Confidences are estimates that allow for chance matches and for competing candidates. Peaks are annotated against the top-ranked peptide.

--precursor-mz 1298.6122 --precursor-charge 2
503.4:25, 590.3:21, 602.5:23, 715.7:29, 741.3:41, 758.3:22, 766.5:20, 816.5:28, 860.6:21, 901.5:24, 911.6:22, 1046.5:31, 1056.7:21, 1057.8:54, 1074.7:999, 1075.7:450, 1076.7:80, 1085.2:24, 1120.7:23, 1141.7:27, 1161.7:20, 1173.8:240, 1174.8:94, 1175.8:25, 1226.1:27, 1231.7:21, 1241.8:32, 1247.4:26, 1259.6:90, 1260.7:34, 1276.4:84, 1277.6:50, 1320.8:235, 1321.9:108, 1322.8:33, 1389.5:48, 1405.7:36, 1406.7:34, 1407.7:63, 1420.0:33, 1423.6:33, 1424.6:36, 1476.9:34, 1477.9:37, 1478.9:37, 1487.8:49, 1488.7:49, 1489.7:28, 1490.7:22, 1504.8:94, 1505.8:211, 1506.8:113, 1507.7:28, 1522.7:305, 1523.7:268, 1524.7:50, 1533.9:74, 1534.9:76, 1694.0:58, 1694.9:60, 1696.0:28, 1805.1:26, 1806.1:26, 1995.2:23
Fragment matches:
503.4  y4
602.5  y5
1074.7  y9
1173.8  y10
1320.8  y11
1420.0  y12
1476.9  y13
1533.9  y14
1694.0  y15
911.6  y16^2
590.3  b5
1276.4  b12
1423.6  b13
1522.7  b14
1056.7  y9-H2O
1805.1  y16-NH3
758.3  b7-NH3
1046.5  b9-NH3
1259.6  b12-NH3
1405.7  b13-H2O
1504.8  b14-H2O
1505.8  b14-NH3
1075.7  y9+i
1174.8  y10+i
1260.7  b12-NH3+i
1277.6  b12+i
1321.9  y11+i
1424.6  b13+i
1477.9  y13+i
1506.8  b14-NH3+i
1523.7  b14+i
1534.9  y14+i
1694.9  y15+i
1806.1  y16-NH3+i
Shortlist:
* DSNLC[+57.0215]NAQC[+57.0215]GGVFVPFDIVNELK	secure
Modifications: carbamidomethylation on C5 and carbamidomethylation on C9
Chemical formula: C112H174N30O37S2
Precursor error: +0.0 ppm
Bonds covered: 11 of 22
Source protein: Uncharacterized protein (ACA1_114830, L8H5V4)
Stretches of unproven order: D1-C5, N6-A7, P15-I18, N20-K23

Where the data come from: The sample was sourced from Acanthamoeba castellanii. Experimental condition: strain: ATCC 30010; material: extracellular vesicles from culture supernatant; medium: PYG medium (proteose peptone yeast extract glucose); extract: exosome-like vesicle protein, trypsin digest, desalted. Digestion was done with trypsin. Acquisition: CID on LTQ Orbitrap. Fragment m/z values are accurate only to about 0.5.